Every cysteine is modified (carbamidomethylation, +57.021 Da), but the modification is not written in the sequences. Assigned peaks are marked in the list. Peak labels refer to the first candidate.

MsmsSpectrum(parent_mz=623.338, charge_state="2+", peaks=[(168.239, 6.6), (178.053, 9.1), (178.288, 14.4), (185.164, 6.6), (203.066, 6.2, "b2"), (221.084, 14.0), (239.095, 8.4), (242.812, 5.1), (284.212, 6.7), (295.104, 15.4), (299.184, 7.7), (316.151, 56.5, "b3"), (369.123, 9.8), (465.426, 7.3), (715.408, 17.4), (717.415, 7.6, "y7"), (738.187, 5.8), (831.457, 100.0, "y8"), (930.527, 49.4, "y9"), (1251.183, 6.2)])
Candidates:
1. SDLVNN(deam)LGTIAK - 80%
2. other - 20%
Precursor neutral mass: 1244.661 Da

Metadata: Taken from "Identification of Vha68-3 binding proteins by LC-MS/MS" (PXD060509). Organism: Drosophila melanogaster. The sample: strain: S2 cell line; material: cells; extract: anti-HA immunoprecipitate, in-gel digest. The proteins underwent trypsin digestion. Instrument of acquisition: Orbitrap Fusion Lumos. These are deconvoluted peaks, so an ion of higher charge, the precursor included, can appear at its 1+ m/z.